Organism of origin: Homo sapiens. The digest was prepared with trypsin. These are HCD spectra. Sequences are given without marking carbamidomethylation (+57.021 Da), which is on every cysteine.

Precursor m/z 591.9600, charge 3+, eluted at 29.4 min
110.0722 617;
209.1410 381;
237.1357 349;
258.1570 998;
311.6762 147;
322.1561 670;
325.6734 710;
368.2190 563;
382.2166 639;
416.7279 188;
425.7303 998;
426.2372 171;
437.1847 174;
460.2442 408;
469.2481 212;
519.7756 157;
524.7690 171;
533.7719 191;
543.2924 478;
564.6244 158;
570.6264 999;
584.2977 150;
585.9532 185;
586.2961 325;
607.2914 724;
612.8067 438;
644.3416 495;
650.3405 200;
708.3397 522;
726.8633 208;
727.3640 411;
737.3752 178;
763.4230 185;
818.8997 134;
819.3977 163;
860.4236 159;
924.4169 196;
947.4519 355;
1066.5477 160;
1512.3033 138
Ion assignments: 322.16: y(2); 437.18: y(3); 607.29: y(5); 708.34: y(6); 924.42: y(8); 818.90: y(14)(2+); 237.14: b(2); 650.34: b(5); 325.67: b(5)(2+); 763.42: b(6); 382.22: b(6)(2+); 425.73: b(7)(2+); 469.25: b(8)(2+); 533.77: b(9)(2+); 584.30: b(10)(2+); 612.81: b(11)(2+); 726.86: b(13)(2+); 258.16: y(2)-CH4SO; 543.29: y(5)-CH4SO; 644.34: y(6)-CH4SO; 947.45: y(9)-CH4SO; 416.73: b(7)-H2O(2+); 460.24: b(8)-H2O(2+); 524.77: b(9)-H2O(2+); 209.14: a(2); 570.63: precursor-CH4SO(3+); 585.95: precursor-H2O(3+); 110.07: Imm-H; 819.40: y(14)(2+) M+1
Top candidate: HVREQLSSETGLDM[+15.9949]R
Conf.: 99%
PTMs: oxidation on M14
Formula: C71H120N24O27S
Calculated mass: 1772.8475 Da
Precursor error: +6.0 ppm
Intensity explained: 83%
Stretches of unproven order: R3-Q5, M14-R15